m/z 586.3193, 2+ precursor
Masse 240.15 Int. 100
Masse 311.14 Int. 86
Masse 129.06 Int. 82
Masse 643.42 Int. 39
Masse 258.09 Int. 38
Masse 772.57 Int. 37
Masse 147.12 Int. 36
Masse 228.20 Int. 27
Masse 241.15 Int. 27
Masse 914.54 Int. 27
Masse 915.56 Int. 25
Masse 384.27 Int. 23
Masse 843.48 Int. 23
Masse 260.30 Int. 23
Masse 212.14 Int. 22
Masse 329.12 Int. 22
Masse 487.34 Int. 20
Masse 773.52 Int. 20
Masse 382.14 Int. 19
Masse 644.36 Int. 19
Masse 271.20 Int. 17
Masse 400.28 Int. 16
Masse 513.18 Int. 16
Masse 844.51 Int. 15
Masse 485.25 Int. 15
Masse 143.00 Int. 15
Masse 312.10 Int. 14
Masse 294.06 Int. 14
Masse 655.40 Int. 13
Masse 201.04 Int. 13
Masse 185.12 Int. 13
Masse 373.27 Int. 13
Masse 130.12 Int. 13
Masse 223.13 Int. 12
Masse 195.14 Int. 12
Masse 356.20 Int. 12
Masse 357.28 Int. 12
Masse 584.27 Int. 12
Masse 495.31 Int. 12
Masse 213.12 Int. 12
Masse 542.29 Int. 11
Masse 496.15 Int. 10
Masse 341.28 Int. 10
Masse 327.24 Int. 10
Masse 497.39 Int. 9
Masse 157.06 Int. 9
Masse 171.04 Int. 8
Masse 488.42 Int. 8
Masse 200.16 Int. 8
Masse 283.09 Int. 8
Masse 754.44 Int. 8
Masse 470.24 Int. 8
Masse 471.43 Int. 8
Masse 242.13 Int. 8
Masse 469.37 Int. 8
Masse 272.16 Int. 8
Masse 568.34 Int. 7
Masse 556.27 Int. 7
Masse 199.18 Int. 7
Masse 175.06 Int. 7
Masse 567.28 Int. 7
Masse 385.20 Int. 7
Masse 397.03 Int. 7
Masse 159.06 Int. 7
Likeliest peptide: [+42.0106]-AGTKSPAVSPSK
Probability correct: 98%
PTMs: acetylation on the N-terminus; Molecular formula: C50H86N14O18; Mass error: -0.3 ppm; Share of listed intensity explained: 28%; Bond coverage: 7 of 11; Protein: Beta-adducin (Add2, Q9QYB8); Position in protein: 610-621; Organism: Mus musculus; Measured neutral mass: 1170.624 Da
Peak annotations: y1-H2O = 129.06; a2 = 143.00; y1 = 147.12; b2 = 171.04; b4-H2O = 382.14; b4 = 400.28; b5-H2O = 469.37; b5-NH3 = 470.24; b5 = 487.34; b5 isotope = 488.42; a6 = 556.27; b6-NH3 = 567.28; b6 = 584.27; b7 = 655.40; b8 = 754.44; y8 = 772.57; y8 isotope = 773.52

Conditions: Derived from Mus musculus. Recorded for this sample: strain: iRin37-WT (rat insulinoma cell line); material: cells, immunoprecipitated Cx37 gel band; genotype: doxycycline-inducible wild type Cx37; time: 24 h doxycycline induction; extract: Cx37 immunoprecipitation, in-gel trypsin digest. MS used: Orbitrap Fusion Lumos. The fragment scans are low resolution (about ±0.5 m/z).